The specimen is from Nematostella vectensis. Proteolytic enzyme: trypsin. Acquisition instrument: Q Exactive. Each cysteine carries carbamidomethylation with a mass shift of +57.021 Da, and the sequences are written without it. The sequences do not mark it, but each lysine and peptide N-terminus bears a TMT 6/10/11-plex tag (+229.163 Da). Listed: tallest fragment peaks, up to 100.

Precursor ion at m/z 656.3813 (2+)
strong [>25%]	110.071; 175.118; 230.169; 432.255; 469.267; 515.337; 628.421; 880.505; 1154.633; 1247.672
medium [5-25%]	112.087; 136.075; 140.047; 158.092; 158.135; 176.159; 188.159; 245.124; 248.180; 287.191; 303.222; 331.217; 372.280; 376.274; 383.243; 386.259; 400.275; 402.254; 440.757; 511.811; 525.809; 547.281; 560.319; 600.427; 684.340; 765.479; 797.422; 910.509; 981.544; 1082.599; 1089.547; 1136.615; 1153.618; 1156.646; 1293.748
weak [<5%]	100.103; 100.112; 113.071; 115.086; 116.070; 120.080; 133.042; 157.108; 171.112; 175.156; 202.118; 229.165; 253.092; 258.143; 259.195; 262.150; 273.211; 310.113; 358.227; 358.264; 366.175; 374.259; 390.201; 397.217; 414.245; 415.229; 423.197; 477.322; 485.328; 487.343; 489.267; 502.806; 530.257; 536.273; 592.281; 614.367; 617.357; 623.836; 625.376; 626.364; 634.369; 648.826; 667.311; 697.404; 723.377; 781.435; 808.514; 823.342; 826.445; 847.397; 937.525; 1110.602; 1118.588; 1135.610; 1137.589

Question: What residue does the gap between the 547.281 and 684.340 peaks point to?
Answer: Gap: 137.059 | Match: histidine (H) | Residue mass: 137.059

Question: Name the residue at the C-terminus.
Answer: R = arginine.

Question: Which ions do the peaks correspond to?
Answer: 432.255 (y4), 230.169 (intact tag), 515.337 (b3), 175.118 (y1), 628.421 (b4), 110.071 (imm H), 469.267 (b7++), 880.505 (b6), 402.254 (b2), 331.217 (b1), 440.757 (b6++), 981.544 (y9), 684.340 (y6), 112.087 (imm R-NH3), 158.092 (y1-NH3), 303.222 (a1), 245.124 (y2-NH3), 797.422 (y7), 910.509 (y8), 525.809 (b8++), 383.243 (b5++), 765.479 (b5), 547.281 (y5), 560.319 (b9-H2O++), 600.427 (a4), 487.343 (a3), 374.259 (a2), 253.092 (internal HD), 414.245 (y4-H2O), 262.150 (y2), 937.525 (b7), 667.311 (y6-NH3), 415.229 (y4-NH3), 310.113 (internal HDG), 423.197 (internal IHDG), 171.112 (internal GL), 157.108 (y1-H2O), 530.257 (y5-NH3), 258.143 (internal GLS), 366.175 (internal IHD)

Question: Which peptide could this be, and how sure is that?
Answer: TALIHDGLSR (firm)